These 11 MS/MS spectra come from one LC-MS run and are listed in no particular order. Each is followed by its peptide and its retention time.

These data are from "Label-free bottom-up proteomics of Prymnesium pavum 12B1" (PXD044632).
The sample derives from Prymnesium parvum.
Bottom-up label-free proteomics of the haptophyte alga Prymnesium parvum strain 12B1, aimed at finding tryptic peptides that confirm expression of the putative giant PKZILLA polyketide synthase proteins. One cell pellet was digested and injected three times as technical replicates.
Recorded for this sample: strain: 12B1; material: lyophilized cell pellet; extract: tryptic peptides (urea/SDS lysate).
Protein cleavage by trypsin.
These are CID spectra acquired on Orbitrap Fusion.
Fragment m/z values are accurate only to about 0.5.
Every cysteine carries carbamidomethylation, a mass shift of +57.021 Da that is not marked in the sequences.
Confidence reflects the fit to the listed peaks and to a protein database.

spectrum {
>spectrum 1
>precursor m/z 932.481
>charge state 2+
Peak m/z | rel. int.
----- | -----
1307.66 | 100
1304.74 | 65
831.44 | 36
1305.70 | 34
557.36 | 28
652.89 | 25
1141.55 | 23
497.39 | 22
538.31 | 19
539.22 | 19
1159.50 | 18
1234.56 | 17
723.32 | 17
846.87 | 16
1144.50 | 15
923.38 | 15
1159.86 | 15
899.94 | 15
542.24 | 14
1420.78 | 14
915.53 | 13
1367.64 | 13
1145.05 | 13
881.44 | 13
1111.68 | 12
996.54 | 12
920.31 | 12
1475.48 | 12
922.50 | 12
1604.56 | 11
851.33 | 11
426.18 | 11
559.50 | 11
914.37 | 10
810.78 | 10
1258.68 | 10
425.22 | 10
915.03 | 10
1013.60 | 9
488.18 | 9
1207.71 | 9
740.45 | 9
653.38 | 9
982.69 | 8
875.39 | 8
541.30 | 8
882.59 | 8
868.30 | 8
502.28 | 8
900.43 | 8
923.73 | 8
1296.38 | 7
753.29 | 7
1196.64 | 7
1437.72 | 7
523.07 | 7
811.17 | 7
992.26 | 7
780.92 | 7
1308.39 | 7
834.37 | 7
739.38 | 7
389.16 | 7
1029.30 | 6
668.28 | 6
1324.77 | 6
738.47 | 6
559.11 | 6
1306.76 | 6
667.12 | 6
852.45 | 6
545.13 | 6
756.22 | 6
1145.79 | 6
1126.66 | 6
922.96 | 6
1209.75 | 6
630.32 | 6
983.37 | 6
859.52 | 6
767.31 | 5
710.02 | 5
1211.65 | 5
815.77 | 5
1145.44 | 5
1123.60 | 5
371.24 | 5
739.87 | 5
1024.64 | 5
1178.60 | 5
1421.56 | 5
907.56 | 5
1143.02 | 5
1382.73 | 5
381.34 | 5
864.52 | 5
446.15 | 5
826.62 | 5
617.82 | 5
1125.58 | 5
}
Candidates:
#1 SDLKLPVEMQPEPPGAR | secure, 99%
Peak assignments:
497.39	y5
723.32	y7
851.33	y8
982.69	y9
1111.68	y10
1307.66	y12
1420.78	y13
831.44	y15^2
557.36	b5
753.29	b7
1013.60	b9
1141.55	b10
1367.64	b12
834.37	y8-NH3
864.52	b8-H2O
996.54	b9-NH3
1123.60	b10-H2O
426.18	b4-H2O or y8^2
923.38	p-H2O^2
852.45	y8 M+1
Elution time: 79.3 minutes

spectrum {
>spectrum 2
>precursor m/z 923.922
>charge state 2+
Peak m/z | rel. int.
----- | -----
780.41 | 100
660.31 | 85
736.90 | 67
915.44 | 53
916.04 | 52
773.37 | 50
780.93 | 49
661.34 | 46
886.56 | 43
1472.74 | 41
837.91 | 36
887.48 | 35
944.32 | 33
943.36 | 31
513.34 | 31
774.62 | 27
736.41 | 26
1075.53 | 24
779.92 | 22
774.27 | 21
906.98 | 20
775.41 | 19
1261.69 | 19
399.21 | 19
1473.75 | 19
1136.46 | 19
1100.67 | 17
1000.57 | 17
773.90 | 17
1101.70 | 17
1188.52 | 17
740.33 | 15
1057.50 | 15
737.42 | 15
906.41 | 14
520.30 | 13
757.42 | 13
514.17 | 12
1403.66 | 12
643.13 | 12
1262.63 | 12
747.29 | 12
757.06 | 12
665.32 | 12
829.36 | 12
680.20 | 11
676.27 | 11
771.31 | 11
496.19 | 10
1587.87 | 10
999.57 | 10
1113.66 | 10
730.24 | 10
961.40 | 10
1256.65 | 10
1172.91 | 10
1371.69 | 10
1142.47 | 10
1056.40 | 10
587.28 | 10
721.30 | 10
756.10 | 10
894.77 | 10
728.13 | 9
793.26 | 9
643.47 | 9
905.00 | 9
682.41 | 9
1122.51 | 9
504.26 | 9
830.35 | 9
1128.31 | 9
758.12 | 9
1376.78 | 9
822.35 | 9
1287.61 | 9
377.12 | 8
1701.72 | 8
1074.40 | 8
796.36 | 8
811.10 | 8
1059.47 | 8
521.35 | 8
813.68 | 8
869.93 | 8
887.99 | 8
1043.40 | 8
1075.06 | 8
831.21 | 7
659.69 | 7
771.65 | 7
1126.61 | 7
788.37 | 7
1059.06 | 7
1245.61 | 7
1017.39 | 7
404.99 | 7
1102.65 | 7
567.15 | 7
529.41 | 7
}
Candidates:
#1 (ac)-MDSPNCTLLLFNHDK | secure, 99%
Peak assignments:
399.21	y3
513.34	y4
660.31	y5
773.37	y6
886.56	y7
999.57	y8
1100.67	y9
736.41	y12^2
779.92	y13^2
587.28	b5
747.29	b6
961.40	b8
1074.40	b9
496.19	y4-NH3
730.24	b6-NH3
943.36	b8-H2O
944.32	b8-NH3
1056.40	b9-H2O
1057.50	b9-NH3
514.17	y4 M+1
661.34	y5 M+1
Elution time: 102.3 minutes

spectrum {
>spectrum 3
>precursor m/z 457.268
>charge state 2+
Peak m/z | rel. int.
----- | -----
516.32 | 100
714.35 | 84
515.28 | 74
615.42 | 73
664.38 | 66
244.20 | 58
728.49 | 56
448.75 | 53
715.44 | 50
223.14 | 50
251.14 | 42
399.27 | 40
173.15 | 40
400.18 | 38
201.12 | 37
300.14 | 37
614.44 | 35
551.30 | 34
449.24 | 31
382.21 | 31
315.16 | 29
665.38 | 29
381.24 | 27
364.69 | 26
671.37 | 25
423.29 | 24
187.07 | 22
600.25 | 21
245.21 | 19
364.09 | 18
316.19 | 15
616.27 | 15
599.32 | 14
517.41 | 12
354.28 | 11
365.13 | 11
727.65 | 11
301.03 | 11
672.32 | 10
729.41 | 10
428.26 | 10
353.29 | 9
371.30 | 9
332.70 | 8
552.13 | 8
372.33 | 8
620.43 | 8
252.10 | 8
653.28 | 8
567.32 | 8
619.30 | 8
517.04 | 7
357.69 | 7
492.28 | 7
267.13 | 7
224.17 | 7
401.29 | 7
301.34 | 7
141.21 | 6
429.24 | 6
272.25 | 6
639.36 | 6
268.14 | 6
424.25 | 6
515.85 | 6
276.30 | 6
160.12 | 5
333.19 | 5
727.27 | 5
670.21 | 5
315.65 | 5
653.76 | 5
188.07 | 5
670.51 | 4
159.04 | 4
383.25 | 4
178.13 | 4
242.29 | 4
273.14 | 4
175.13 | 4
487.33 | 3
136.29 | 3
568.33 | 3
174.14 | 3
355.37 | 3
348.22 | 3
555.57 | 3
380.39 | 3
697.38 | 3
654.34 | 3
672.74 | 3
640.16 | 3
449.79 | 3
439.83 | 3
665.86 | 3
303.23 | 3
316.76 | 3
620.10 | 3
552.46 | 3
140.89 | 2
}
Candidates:
#1 ADLVSLAPK | secure, 99%
Peak assignments:
244.20	y2
315.16	y3
428.26	y4
515.28	y5
614.44	y6
187.07	b2
300.14	b3
399.27	b4
599.32	b6
381.24	b4-H2O
159.04	a2
272.25	a3
Elution time: 63.9 minutes

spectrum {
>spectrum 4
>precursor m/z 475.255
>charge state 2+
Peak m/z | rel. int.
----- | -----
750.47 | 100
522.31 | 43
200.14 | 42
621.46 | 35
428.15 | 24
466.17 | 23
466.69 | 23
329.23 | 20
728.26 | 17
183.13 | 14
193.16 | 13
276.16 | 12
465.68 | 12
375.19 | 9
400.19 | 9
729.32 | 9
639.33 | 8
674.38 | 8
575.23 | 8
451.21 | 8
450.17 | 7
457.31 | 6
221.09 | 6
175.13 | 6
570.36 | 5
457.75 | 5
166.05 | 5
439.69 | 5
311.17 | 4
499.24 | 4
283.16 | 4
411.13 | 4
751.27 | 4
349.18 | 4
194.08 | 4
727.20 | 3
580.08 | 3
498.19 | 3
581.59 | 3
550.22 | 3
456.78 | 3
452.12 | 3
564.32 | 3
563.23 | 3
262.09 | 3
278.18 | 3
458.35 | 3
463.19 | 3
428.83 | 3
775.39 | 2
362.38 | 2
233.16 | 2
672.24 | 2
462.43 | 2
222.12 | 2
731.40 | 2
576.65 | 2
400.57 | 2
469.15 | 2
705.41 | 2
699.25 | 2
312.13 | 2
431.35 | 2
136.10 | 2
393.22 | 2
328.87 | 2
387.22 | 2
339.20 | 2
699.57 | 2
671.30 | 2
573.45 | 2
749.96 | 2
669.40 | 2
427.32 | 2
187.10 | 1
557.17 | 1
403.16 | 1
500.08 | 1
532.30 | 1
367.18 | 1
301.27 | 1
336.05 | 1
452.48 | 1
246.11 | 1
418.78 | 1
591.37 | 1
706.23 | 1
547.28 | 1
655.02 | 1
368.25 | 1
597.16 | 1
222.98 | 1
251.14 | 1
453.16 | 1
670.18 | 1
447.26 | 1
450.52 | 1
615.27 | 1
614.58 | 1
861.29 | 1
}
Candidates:
#1 AQEVFVTR | secure, 99%
Peak assignments:
175.13	y1
276.16	y2
375.19	y3
522.31	y4
621.46	y5
750.47	y6
200.14	b2
329.23	b3
428.15	b4
575.23	b5
674.38	b6
775.39	b7
183.13	b2-NH3
411.13	b4-NH3
400.19	a4
466.17	p-H2O^2
751.27	y6 M+1
Elution time: 40.1 minutes

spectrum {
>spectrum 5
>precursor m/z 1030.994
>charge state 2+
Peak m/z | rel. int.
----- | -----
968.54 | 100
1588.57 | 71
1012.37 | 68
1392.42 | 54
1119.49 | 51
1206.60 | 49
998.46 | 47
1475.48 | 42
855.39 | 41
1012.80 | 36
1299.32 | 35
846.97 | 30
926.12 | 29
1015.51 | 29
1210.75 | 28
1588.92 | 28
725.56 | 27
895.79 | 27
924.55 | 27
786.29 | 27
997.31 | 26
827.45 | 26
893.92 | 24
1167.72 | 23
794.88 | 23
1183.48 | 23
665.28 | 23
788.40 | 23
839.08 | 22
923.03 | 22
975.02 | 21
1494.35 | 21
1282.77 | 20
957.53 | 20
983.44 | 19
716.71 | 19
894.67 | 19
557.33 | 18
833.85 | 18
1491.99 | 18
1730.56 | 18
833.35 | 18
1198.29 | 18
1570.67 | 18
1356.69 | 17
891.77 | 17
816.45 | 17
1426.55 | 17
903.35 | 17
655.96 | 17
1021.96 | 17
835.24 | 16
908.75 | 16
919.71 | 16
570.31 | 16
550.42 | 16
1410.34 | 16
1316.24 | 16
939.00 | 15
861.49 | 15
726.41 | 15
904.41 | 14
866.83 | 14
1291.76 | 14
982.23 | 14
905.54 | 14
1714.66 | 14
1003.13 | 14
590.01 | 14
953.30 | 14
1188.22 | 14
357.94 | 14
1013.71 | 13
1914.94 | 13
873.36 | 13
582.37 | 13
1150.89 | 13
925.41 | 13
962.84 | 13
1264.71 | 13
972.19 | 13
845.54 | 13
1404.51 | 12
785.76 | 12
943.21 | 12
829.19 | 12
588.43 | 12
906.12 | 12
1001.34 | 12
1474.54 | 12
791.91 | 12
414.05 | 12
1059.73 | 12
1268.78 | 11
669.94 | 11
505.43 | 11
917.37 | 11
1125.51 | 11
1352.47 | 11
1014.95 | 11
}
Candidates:
#1 IAAGCPVWSSPGVQTQM(ox)GAK | secure, 99%
Peak assignments:
550.42	y5
1119.49	y11
1206.60	y12
1392.42	y13
1588.57	y15
794.88	y15^2
903.35	y17^2
939.00	y18^2
570.31	b6
855.39	b8
1183.48	b12
1282.77	b13
1914.94	b19
917.37	y9-H2O
924.55	b9-H2O
827.45	a8
1021.96	p-H2O^2
925.41	b9-H2O M+1
Elution time: 69.7 minutes

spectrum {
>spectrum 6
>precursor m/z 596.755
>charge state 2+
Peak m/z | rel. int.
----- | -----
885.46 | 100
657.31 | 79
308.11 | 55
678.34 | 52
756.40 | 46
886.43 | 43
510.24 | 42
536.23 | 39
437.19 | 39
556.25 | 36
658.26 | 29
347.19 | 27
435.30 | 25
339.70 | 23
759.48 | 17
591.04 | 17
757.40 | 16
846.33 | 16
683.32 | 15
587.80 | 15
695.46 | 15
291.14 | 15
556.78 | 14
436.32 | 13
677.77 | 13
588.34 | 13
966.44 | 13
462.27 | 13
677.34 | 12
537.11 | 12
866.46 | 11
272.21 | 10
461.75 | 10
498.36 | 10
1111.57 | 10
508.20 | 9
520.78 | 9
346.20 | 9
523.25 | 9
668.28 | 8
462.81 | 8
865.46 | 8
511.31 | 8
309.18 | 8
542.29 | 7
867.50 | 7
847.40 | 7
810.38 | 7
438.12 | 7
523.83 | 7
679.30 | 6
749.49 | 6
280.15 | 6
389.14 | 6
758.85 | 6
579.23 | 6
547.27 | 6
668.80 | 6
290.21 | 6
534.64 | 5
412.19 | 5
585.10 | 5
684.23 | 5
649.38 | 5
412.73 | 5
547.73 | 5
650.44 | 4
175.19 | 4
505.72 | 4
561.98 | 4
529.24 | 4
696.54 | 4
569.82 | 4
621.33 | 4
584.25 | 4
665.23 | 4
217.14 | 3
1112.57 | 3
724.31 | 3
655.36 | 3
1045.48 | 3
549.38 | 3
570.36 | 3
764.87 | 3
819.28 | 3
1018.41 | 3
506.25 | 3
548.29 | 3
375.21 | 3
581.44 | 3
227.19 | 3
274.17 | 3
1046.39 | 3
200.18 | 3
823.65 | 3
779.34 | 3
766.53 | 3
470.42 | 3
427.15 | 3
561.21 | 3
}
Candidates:
#1 FCEVFYGDR | secure, 99%
Peak assignments:
175.19	y1
347.19	y3
510.24	y4
657.31	y5
756.40	y6
885.46	y7
1045.48	y8
523.25	y8^2
308.11	b2
437.19	b3
536.23	b4
683.32	b5
846.33	b6
1018.41	b8
272.21	y2-H2O
291.14	b2-NH3
665.23	b5-H2O
280.15	a2
508.20	a4
587.80	p-H2O^2
438.12	b3 M+1
511.31	y4 M+1
537.11	b4 M+1
658.26	y5 M+1
684.23	b5 M+1
757.40	y6 M+1
847.40	b6 M+1
886.43	y7 M+1
Elution time: 71.0 minutes

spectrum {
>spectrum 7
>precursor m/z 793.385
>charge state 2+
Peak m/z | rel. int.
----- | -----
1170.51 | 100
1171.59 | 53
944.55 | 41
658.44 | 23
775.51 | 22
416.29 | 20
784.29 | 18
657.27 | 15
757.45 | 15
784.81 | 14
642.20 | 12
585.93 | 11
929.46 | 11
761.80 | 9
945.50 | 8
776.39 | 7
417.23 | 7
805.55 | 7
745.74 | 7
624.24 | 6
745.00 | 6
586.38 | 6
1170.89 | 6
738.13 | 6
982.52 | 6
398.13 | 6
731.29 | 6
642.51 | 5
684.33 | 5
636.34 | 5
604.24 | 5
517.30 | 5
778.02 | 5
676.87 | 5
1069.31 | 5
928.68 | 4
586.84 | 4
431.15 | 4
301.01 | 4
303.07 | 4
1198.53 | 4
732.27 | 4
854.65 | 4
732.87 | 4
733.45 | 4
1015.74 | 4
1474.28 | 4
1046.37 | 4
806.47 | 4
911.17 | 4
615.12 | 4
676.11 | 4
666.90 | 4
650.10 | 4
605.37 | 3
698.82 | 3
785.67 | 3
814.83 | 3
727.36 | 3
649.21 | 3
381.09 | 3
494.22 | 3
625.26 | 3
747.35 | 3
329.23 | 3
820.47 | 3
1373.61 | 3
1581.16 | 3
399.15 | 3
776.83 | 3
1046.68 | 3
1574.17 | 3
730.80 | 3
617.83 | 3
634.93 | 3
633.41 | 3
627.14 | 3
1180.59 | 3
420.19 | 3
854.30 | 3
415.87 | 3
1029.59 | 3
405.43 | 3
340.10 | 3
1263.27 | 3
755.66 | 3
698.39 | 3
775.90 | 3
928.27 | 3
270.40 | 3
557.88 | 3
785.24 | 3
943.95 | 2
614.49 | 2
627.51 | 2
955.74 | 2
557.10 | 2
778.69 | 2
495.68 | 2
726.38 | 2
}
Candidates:
#1 LSSQPEPDQSEQLK | secure, 99%
Peak assignments:
517.30	y4
604.24	y5
944.55	y8
1170.51	y10
585.93	y10^2
416.29	b4
642.20	b6
854.65	b8
982.52	b9
1198.53	b11
1180.59	b11-H2O
784.29	p-H2O^2
417.23	b4 M+1
945.50	y8 M+1
Elution time: 39.9 minutes

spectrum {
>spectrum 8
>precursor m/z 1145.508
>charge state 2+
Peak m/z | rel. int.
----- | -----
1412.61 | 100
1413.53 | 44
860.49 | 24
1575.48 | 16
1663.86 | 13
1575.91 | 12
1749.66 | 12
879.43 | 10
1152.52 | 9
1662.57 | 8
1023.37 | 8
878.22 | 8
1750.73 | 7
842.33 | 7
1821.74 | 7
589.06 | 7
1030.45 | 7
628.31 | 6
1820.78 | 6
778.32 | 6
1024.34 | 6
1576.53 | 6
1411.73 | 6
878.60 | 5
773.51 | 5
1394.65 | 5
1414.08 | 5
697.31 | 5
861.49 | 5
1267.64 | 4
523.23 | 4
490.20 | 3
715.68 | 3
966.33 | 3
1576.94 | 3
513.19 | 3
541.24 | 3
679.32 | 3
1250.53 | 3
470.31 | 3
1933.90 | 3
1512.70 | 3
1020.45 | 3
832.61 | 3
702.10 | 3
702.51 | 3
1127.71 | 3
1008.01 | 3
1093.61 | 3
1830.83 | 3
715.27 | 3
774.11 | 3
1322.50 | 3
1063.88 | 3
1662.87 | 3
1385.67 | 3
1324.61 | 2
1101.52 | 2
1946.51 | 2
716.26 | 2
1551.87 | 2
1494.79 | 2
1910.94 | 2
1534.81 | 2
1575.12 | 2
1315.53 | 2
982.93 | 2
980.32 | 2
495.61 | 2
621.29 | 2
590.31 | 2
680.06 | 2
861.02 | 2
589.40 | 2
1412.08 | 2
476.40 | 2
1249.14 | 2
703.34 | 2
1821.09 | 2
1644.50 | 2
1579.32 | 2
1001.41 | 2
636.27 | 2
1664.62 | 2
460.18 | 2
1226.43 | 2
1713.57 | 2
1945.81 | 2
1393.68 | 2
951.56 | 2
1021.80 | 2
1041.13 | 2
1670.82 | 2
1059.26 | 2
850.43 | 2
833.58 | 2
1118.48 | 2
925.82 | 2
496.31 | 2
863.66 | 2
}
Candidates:
#1 AGEVLASSYPYEGSTGTCDPTK | secure, 99%
Peak assignments:
778.32	y7
879.43	y8
966.33	y9
1023.37	y10
1152.52	y11
1315.53	y12
1412.61	y13
1575.48	y14
1662.57	y15
1749.66	y16
1820.78	y17
1933.90	y18
470.31	b5
541.24	b6
628.31	b7
715.27	b8
878.60	b9
1267.64	b12
1324.61	b13
1411.73	b14
1512.70	b15
1670.82	b17
1830.83	b18
1945.81	b19
523.23	b6-H2O
697.31	b8-H2O
860.49	b9-H2O
1494.79	b15-H2O
513.19	a6
1024.34	y10 M+1
1413.53	y13 M+1
1750.73	y16 M+1
Elution time: 72.4 minutes

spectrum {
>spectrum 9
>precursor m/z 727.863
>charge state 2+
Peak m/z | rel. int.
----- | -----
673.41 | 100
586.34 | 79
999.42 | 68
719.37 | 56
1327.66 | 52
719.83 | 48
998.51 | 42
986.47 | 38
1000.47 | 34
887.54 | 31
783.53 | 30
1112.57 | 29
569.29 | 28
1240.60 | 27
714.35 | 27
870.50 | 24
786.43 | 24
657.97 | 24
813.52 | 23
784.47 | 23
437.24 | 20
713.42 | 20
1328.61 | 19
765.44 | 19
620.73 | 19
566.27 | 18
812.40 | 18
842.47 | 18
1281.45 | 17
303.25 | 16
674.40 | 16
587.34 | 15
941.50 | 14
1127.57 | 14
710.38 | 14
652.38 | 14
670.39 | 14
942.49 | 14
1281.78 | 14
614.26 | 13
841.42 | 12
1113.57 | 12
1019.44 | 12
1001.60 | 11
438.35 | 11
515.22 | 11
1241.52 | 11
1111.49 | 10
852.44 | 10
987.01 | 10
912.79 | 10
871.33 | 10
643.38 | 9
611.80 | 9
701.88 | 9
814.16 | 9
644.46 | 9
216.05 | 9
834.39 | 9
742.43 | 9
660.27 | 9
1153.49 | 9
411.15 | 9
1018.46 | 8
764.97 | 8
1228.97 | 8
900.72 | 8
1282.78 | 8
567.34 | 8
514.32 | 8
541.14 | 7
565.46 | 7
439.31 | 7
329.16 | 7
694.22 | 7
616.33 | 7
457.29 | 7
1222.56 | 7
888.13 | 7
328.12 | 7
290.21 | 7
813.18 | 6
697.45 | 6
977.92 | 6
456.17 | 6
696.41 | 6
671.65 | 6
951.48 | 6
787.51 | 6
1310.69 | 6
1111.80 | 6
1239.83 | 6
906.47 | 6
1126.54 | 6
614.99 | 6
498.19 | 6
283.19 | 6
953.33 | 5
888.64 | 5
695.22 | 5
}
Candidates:
#1 KSQLGEVFEFDR | secure, 99%
Peak assignments:
290.21	y2
437.24	y3
566.27	y4
713.42	y5
812.40	y6
941.50	y7
998.51	y8
1111.49	y9
1239.83	y10
216.05	b2
457.29	b4
514.32	b5
643.38	b6
742.43	b7
1018.46	b9
696.41	y5-NH3
1222.56	y10-NH3
719.83	p-NH3^2
567.34	y4 M+1
Elution time: 80.7 minutes

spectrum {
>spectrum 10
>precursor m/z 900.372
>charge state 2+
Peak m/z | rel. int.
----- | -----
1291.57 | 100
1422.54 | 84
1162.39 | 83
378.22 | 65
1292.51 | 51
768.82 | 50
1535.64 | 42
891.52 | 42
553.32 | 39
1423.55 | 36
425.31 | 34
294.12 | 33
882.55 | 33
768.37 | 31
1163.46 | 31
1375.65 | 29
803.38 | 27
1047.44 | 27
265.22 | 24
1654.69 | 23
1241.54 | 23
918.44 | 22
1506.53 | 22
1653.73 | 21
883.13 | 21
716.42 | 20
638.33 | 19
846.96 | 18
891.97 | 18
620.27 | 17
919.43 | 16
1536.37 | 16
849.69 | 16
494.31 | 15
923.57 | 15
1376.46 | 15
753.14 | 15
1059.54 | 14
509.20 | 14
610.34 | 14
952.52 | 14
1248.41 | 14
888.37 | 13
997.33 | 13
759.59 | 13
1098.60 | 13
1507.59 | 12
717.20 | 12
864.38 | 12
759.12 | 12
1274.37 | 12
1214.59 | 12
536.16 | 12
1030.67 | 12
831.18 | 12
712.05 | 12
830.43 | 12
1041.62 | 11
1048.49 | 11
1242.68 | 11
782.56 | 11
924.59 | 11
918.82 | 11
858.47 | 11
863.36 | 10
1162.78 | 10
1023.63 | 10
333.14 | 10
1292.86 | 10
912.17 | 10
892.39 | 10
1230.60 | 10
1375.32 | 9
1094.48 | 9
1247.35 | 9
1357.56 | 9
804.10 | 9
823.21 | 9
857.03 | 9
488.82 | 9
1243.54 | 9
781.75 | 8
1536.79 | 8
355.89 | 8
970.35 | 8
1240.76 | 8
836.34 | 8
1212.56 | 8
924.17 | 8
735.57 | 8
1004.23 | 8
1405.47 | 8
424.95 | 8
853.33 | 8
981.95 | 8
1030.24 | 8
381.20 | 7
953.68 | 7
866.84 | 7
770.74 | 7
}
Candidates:
#1 TYLMEDEDSYQMFK | secure, 99%
Peak assignments:
294.12	y2
425.31	y3
553.32	y4
716.42	y5
803.38	y6
918.44	y7
1047.44	y8
1162.39	y9
1291.57	y10
1422.54	y11
712.05	y11^2
1535.64	y12
768.82	y12^2
265.22	b2
378.22	b3
509.20	b4
638.33	b5
882.55	b7
997.33	b8
1375.65	b11
1506.53	b12
1653.73	b13
1405.47	y11-NH3
620.27	b5-H2O
864.38	b7-H2O
1357.56	b11-H2O
610.34	a5
891.52	p-H2O^2
1048.49	y8 M+1
1292.51	y10 M+1
1376.46	b11 M+1
1423.55	y11 M+1
1507.59	b12 M+1
1654.69	b13 M+1
Elution time: 95.7 minutes

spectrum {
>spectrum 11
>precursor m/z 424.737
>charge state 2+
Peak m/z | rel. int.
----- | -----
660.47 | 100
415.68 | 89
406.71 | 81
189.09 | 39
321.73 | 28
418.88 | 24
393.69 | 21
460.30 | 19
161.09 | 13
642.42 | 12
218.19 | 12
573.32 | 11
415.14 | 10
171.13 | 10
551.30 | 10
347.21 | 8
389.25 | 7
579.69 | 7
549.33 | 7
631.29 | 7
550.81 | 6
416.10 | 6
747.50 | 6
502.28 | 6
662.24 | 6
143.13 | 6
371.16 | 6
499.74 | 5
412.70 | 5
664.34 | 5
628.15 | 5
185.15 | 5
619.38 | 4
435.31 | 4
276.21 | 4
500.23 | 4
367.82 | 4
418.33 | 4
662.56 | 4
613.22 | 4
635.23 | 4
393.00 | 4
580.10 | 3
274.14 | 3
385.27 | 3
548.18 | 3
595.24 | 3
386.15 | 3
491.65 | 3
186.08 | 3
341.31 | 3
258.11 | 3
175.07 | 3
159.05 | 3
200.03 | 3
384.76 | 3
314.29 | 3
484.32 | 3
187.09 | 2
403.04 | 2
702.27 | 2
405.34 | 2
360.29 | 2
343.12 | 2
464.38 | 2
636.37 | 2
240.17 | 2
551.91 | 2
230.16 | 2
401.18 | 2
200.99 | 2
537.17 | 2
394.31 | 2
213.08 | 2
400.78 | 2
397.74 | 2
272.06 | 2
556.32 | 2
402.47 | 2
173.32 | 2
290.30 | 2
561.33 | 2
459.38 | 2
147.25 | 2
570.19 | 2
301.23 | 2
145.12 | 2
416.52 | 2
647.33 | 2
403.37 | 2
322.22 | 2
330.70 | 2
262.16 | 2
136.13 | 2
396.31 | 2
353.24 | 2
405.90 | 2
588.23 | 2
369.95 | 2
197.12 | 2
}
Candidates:
#1 TSSILEAK | secure, 99%
Peak assignments:
218.19	y2
347.21	y3
460.30	y4
573.32	y5
660.47	y6
747.50	y7
189.09	b2
276.21	b3
389.25	b4
502.28	b5
631.29	b6
642.42	y6-H2O
321.73	y6-H2O^2
171.13	b2-H2O
258.11	b3-H2O
484.32	b5-H2O
161.09	a2
415.68	p-H2O^2
Elution time: 30.5 minutes